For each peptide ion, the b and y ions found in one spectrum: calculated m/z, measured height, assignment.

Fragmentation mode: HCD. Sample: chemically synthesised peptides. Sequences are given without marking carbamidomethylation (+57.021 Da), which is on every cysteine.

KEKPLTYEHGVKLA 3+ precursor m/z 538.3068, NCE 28
203.14|41[y2] 258.14|15[b2] 312.70|49[y6^2+] 331.23|21[y3] 349.22|4[b6^2+] 377.22|10[y7^2+]
386.24|25[b3] 430.30|4[y4] 430.75|5[b7^2+] 458.75|10[y8^2+] 487.32|30[y5] 495.27|12[b8^2+]
563.80|38[b9^2+] 565.81|3[y10^2+] 592.31|15[b10^2+] 596.38|4[b5] 614.34|100[y11^2+] 624.38|34[y6]
641.84|48[b11^2+] 678.39|48[y12^2+] 705.89|73[b12^2+] 742.91|42[y13^2+] 753.43|14[y7] 762.43|8[b13^2+]
860.49|5[b7] 916.49|7[y8] 989.53|12[b8] 1017.54|5[y9] 1130.62|3[y10] 1227.67|8[y11]
1282.68|3[b11]

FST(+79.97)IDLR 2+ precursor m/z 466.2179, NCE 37
175.12|15[y1] 235.11|4[b2] 258.66|2[y4^2+] 288.20|100[y2] 403.23|27[y3] 516.31|14[y4]

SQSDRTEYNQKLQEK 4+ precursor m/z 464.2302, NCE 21
216.10|10[b2] 479.59|1[y11^3+] 517.30|1[y4] 517.93|3[y12^3+] 525.78|2[y8^2+] 546.94|100[y13^3+]
589.63|7[y14^3+] 590.30|3[y9^2+]

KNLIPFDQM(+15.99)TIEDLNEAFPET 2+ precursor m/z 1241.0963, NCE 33
243.15|4[b2] 249.11|5[y2] 346.16|100[y3] 356.23|7[b3] 469.31|38[b4] 493.23|19[y4]
713.43|2[b6] 781.38|2[b13^2+] 828.46|3[b7] 959.47|2[b16^2+] 1317.69|2[b11]

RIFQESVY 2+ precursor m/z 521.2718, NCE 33
182.08|95[y1] 270.19|13[b2] 273.16|10[b4^2+] 281.15|10[y2] 337.68|4[b5^2+] 381.20|5[b6^2+]
417.26|36[b3] 545.32|40[b4] 674.36|51[b5] 761.39|100[b6] 860.46|61[b7]

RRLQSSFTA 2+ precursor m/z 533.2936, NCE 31
191.10|100[y2] 277.68|15[b4^2+] 313.21|10[b2] 321.20|15[b5^2+] 364.71|36[b6^2+] 426.29|7[b3]
438.25|51[b7^2+] 488.77|86[b8^2+] 554.35|3[b4] 641.38|2[b5] 728.42|3[b6] 753.38|2[y7]
875.48|7[b7] 909.48|4[y8]

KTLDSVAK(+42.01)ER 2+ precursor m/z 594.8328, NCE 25
175.12|16[y1] 230.15|18[b2] 304.16|7[y2] 343.23|7[b3] 458.26|43[b4] 474.27|10[y3]
530.79|2[y9^2+] 545.30|36[y4] 644.37|27[y5] 715.40|4[b7] 731.40|69[y6] 846.43|48[y7]
885.50|3[b8] 959.52|66[y8] 1014.55|14[b9] 1060.56|100[y9]

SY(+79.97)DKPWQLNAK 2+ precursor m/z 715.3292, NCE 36
147.11|67[y1] 218.15|39[y2] 287.17|3[y5^2+] 331.07|90[b2] 332.19|45[y3] 428.74|3[y7^2+]
445.28|39[y4] 446.10|81[b3] 493.19|3[b7^2+] 573.34|22[y5] 574.19|6[b4] 759.41|17[y6]
856.47|100[y7] 984.56|11[y8] 985.38|12[b7] 1099.59|5[y9]

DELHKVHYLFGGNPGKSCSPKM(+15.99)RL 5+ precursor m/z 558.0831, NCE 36
132.10|21[y1] 245.08|100[b2] 288.20|9[y2] 312.16|2[b5^2+] 330.70|16[y5^2+] 358.16|5[b3]
374.21|7[y6^2+] 374.86|2[y9^3+] 379.20|1[b9^3+] 393.87|2[y10^3+] 426.22|72[y11^3+] 428.22|2[b10^3+]
430.22|26[b7^2+] 435.24|10[y3] 454.23|8[y7^2+] 466.24|26[b12^3+] 495.22|16[b4] 497.74|72[y8^2+]
511.76|30[b8^2+] 551.27|21[y15^3+] 555.61|4[b15^3+] 561.79|28[y9^2+] 568.30|32[b9^2+] 588.97|4[y16^3+]
590.30|39[y10^2+] 598.31|4[b16^3+] 623.31|9[b5] 638.83|49[y11^2+] 641.83|13[b10^2+] 660.39|13[y5]
695.85|2[y12^2+] 698.85|25[b12^2+] 722.38|10[b6] 724.36|8[y13^2+] 747.42|8[y6] 752.87|17[y14^2+]
755.88|16[b13^2+] 826.41|14[y15^2+] 859.44|5[b7] 907.45|4[y7] 994.48|8[y8]

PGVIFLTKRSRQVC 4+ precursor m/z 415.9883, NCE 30
155.08|14[b2] 179.05|10[y1] 254.15|30[b3] 367.23|24[b4] 383.22|3[y9^3+] 403.21|2[y6^2+]
432.24|4[y10^3+] 467.26|11[y7^2+] 514.30|15[b5] 517.78|100[y8^2+] 521.96|3[y13^3+] 574.32|67[y9^2+]
647.86|49[y10^2+] 704.40|36[y11^2+]